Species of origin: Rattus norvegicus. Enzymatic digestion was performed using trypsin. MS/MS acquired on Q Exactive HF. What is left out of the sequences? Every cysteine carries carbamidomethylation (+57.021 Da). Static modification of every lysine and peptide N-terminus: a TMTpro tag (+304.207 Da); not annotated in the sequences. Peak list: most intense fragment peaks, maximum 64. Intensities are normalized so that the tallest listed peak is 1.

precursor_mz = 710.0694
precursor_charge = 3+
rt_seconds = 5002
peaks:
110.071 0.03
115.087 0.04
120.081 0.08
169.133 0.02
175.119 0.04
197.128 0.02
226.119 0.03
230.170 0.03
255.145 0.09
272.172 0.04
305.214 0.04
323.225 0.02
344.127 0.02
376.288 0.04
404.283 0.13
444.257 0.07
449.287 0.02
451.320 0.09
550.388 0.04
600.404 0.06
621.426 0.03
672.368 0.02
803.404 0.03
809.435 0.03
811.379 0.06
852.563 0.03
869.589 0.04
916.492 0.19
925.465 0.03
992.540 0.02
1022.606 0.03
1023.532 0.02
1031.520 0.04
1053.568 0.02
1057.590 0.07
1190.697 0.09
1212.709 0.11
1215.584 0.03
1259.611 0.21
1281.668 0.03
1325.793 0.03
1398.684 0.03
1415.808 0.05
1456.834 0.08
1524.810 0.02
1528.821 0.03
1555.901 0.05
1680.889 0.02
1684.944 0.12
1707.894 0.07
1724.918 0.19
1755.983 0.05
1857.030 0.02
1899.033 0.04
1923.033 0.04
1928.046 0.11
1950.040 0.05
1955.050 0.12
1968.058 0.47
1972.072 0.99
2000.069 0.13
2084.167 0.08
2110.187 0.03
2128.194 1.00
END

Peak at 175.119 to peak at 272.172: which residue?
Observed difference: 97.053. Matching residue: proline (P). Residue mass: 97.053.

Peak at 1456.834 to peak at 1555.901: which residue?
They sit 99.067 apart, and that matches valine (V) (residue mass 99.068).

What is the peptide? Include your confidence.
VPVLRPMDLMVEATPR - high

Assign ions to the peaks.
175.119 = y1, 255.145 = y2-17, 272.172 = y2, 305.214 = tag ion, 344.127 = int PMD, 376.288 = a1, 404.283 = b1, 444.257 = y4, 600.404 = b3, 672.368 = y6, 803.404 = y7, 852.563 = b5-17, 869.589 = b5, 916.492 = y8, 1031.520 = y9, 1212.709 = b8, 1259.611 = y11, 1325.793 = b9, 1398.684 = y12-17, 1456.834 = b10, 1555.901 = b11, 1684.944 = b12, 1707.894 = y15-17, 1724.918 = y15, 1755.983 = b13, 1857.030 = b14, 2128.194 = prec